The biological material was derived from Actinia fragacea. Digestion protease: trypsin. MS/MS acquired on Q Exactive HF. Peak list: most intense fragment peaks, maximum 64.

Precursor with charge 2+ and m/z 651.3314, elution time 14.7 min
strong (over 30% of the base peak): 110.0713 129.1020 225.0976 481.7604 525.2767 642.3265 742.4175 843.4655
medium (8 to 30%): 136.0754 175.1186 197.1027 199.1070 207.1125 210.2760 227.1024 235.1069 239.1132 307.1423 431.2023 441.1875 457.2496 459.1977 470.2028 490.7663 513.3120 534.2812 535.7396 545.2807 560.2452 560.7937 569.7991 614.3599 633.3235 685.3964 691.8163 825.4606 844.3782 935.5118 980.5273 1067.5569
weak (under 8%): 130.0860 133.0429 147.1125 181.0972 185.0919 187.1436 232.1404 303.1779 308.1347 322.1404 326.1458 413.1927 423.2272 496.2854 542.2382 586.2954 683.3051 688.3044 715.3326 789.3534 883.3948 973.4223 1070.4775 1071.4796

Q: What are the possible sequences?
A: YASHTGATPIAGR
Match confidence: 0.99
Lower-ranked matches: none found

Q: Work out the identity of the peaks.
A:
175.1186 y1
232.1404 y2
303.1779 y3
513.3120 y5
614.3599 y6
685.3964 y7
742.4175 y8
843.4655 y9
980.5273 y10
490.7663 y10^2
1067.5569 y11
534.2812 y11^2
569.7991 y12^2
235.1069 b2
322.1404 b3
459.1977 b4
560.2452 b5
688.3044 b7
789.3534 b8
496.2854 y5-17
825.4606 y9-18
481.7604 y10-18^2
525.2767 y11-18^2
560.7937 y12-18^2
441.1875 b4-18
542.2382 b5-18
207.1125 a2
431.2023 a4
642.3265 parent-18^2
181.0972 int. TP-18
197.1027 int. SH-28
199.1070 int. TP
225.0976 int. SH
239.1132 int. HT
308.1347 int. SHT-18
326.1458 int. SHT
110.0713 immonium H
136.0754 immonium Y